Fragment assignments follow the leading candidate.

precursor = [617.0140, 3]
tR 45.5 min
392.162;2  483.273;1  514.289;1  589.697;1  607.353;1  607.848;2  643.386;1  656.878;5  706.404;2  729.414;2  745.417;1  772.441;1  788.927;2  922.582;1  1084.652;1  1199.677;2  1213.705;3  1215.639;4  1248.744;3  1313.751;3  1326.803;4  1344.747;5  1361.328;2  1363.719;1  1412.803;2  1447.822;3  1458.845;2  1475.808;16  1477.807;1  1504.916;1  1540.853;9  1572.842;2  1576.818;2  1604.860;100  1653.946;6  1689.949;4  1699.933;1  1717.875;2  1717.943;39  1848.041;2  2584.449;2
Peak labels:
- 392.16: b3
- 745.42: b6
- 1199.68: b10
- 656.88: b11++
- 1475.81: b12
- 1604.86: b13
- 1717.94: b14
- 607.85: y10-H2O++
- 1248.74: b11-CH4SO
- 729.41: b12-H2O++
- 1540.85: b13-CH4SO
- 1653.95: b14-CH4SO
- 1699.93: b14-H2O
- 1447.82: a12
- 1689.95: a14
Proposed peptide: MLM[Oxidation]PKKNRIAIYELL (tentative, 60%); else M[Oxidation]LMPKKNRIAIYELL (doubtful, 35%)
Same sequence; the site is what is uncertain.
Source protein: Small ribosomal subunit protein eS10 (RPS10, P46783); Location: 1-15; Species: Homo sapiens

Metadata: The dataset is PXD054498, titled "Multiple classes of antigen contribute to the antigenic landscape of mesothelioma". The sample derives from Homo sapiens. No protease digestion was performed before the peptides were measured. Acquisition was done on Bruker Daltonics timsTOF series.